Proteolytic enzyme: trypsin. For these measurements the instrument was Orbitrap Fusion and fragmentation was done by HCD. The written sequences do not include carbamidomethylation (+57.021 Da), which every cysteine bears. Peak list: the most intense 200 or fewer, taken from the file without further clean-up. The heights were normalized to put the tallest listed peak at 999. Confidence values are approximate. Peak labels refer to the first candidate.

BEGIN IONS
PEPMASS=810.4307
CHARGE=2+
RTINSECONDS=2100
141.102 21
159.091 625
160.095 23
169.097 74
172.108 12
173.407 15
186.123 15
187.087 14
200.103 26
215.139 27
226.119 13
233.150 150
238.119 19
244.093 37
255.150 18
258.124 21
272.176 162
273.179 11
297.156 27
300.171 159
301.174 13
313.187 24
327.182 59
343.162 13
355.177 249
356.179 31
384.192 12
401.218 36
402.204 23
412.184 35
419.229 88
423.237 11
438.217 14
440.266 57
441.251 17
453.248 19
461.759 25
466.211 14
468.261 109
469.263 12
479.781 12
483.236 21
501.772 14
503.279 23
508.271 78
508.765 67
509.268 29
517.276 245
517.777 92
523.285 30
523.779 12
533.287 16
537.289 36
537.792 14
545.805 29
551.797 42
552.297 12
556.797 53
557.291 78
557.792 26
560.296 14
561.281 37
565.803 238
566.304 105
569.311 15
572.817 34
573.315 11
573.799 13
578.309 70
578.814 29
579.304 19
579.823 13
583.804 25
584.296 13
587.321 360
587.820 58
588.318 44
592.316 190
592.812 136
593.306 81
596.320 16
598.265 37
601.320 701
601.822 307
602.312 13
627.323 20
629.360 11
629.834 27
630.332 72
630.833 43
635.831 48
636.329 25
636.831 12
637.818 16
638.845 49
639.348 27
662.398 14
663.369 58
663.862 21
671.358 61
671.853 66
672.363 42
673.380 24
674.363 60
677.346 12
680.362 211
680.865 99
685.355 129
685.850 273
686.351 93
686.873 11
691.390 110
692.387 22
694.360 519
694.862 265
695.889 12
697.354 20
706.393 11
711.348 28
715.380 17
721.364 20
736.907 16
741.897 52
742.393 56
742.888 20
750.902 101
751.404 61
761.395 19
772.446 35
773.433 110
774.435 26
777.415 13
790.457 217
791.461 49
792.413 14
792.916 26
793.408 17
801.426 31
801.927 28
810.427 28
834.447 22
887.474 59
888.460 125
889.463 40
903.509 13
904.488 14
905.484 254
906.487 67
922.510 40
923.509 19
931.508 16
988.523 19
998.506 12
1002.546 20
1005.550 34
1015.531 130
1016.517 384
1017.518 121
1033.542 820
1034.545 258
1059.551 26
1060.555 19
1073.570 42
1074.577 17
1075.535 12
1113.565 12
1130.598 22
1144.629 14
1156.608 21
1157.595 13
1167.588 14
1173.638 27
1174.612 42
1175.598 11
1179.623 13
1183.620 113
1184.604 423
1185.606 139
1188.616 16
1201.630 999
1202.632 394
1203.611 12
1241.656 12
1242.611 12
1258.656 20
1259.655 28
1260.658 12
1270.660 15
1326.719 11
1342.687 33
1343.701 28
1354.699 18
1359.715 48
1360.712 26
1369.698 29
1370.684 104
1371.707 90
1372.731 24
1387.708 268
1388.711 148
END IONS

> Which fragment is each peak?
int(PA-CO) 141.102 | W immonium 159.091 | W immonium 13C 160.095 | int(PA) 169.097 | a2 172.108 | b2 200.103 | y2-H2O 215.139 | int(QP) 226.119 | y2 233.150 | int(DQ) 244.093 | int(AW) 258.124 | int(WI-CO) 272.176 | int(WI-CO) 13C 273.179 | int(QPA) 297.156 | int(WI) 300.171 | int(WI) 13C 301.174 | b3 313.187 | int(VDQ) 343.162 | int(PAW) 355.177 | int(PAW) 13C 356.179 | y3-H2O 401.218 | int(DQPA) 412.184 | y3 419.229 | b4-H2O 423.237 | b8(2+) 453.248 | int(PAWI) 468.261 | int(PAWI) 13C 469.263 | int(QPAW) 483.236 | b9-H2O(2+) 508.271 | b9-NH3(2+) 508.765 | b9-NH3(2+) 13C 509.268 | b9(2+) 517.276 | b9(2+) 13C 517.777 | b10-H2O(2+) 556.797 | b10-NH3(2+) 557.291 | b10-NH3(2+) 13C 557.792 | b5-H2O 560.296 | b5-NH3 561.281 | b10(2+) 565.803 | b10(2+) 13C 566.304 | y5-H2O 569.311 | b5 578.309 | y5 587.321 | b11-H2O(2+) 592.316 | b11(2+) 601.320 | b11(2+) 13C 601.822 | b6-H2O 673.380 | b6-NH3 674.363 | b12-H2O(2+) 685.355 | b12-NH3(2+) 685.850 | b12-NH3(2+) 13C 686.351 | b6 691.390 | b12(2+) 694.360 | b12(2+) 13C 694.862 | y6 715.380 | b13-H2O(2+) 741.897 | b13-NH3(2+) 742.393 | b13-NH3(2+) 13C 742.888 | b13(2+) 750.902 | b13(2+) 13C 751.404 | b7-H2O 772.446 | b7-NH3 773.433 | b7-NH3 13C 774.435 | b7 790.457 | b7 13C 791.461 | p-H2O(2+) 801.426 | p-H2O(2+) 13C 801.927 | p(2+) 810.427 | b8-H2O 887.474 | b8-NH3 888.460 | b8-NH3 13C 889.463 | b8 905.484 | b8 13C 906.487 | a9 1005.550 | b9-H2O 1015.531 | b9-NH3 1016.517 | b9-NH3 13C 1017.518 | b9 1033.542 | b9 13C 1034.545 | b10-NH3 1113.565 | b10 1130.598 | a11 1173.638 | y10 1179.623 | b11-H2O 1183.620 | b11-NH3 1184.604 | b11-NH3 13C 1185.606 | b11 1201.630 | b11 13C 1202.632 | a12 1359.715 | a12 13C 1360.712 | b12-H2O 1369.698 | b12-NH3 1370.684 | b12 1387.708 | b12 13C 1388.711

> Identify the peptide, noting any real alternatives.
QALQHLVDQPAWIT
Confidence in the match: 0.99
Other possibilities: none found

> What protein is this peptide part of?
Periplasmic oligopeptide-binding protein (oppA, A0A0D8FXN5), residues 373 to 386.

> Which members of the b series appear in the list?
b2, b3, b5, b6, b7, b8, b9, b10, b11, b12 and b13.